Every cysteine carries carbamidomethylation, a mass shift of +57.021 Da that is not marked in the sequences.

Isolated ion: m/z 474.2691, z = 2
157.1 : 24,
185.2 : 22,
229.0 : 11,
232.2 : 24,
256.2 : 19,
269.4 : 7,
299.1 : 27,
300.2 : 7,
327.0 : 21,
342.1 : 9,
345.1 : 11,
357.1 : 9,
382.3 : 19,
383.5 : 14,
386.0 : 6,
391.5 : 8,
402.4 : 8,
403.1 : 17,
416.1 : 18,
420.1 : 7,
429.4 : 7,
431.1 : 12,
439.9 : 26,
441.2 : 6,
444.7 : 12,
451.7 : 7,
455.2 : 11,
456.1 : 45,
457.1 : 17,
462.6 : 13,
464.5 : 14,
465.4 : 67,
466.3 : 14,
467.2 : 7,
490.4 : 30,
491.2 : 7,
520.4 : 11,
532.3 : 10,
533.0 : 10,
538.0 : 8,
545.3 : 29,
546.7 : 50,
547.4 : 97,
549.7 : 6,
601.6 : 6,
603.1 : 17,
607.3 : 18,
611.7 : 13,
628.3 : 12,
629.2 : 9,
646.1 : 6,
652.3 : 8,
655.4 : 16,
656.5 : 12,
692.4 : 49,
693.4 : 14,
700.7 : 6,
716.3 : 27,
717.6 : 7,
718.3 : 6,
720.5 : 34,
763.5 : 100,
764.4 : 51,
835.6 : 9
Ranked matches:
#1 AIAFEALGR, probability 99%
PTMs: none
Elemental formula: C43H70N12O12
Precursor mass error: +0.0 ppm
Intensity explained: 42%
Cleavages seen: 6 of 8
Protein: Tetratricopeptide repeat protein (KP509_03G050100, A0A8T2UZV5)
Protein positions: 154-162
Species: Ceratopteris richardii
Order not shown by the fragments: A1-I2, G8-R9
Marked peaks: 763.5 y7, 465.4 prec-H2O++, 764.4 y7 iso1, 692.4 y6, 545.3 y5, 716.3 b7, 232.2 y2, 157.1 a2 or y1-H2O, 185.2 b2, 256.2 b3, 382.3 y7++, 416.1 y4, 403.1 b4, 603.1 b6, 693.4 y6 iso1, 345.1 y3, 532.3 b5

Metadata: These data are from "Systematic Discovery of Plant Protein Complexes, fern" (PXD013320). The sample was taken from Ceratopteris richardii. Recorded for this sample: run type: fraction series; material: frond extract; extract: native extract, size exclusion chromatography. Enzyme used for proteolysis: trypsin. Acquired on Orbitrap Fusion. Fragments were measured at unit resolution, so match them within 0.5 m/z.